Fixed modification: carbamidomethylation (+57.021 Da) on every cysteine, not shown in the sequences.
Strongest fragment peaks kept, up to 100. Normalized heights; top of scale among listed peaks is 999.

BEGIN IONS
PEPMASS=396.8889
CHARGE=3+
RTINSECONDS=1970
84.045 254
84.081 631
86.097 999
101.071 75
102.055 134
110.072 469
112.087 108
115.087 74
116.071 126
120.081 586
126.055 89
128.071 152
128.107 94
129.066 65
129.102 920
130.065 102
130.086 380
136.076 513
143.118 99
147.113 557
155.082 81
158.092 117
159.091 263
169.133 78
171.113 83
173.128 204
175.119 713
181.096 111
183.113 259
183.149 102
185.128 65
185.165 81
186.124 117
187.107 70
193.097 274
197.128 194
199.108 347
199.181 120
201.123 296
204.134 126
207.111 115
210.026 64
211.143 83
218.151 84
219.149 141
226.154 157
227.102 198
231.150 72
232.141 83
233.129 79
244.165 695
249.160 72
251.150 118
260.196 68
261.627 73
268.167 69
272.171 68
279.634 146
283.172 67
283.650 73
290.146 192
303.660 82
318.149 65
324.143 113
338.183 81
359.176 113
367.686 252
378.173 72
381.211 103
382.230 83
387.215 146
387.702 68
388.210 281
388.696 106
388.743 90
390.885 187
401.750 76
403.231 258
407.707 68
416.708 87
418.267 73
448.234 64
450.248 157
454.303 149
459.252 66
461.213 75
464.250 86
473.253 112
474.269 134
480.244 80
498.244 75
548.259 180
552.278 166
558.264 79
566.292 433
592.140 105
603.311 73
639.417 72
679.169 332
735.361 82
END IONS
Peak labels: y1 +K 147.113, y2 +P 244.165, y4 +PL 454.303, y6 +GK 639.417, y7^2 +H 388.743, b2 +[+26.0157]-EA 227.102, b6 735.361, b7^2 +P 416.708, b8^2 +L 473.253, y1-H2O 129.102, y1-NH3 130.086, y2-H2O 226.154, b6-H2O^2 359.176, b7-H2O^2 407.707, b8-H2O^2 464.250, a1 128.071, a2 199.108, precursor-H2O^3 390.885, imm(E-H2O) 84.045, imm(K-NH3) 84.081, imm(L/I) 86.097, imm(E) 102.055, imm(H) 110.072, imm(W) 159.091
Candidate sequences:
#1 [+26.0157]-EAWHGKPLPK (likely, 80%)
Observed mass: 1187.645 Da

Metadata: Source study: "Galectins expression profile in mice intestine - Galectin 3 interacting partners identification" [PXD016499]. The specimen is from Mus musculus. Sample details: strain: C57BL/6; material: jejunum enterocytes. Protease for the digest: trypsin. Peptides were fragmented with HCD.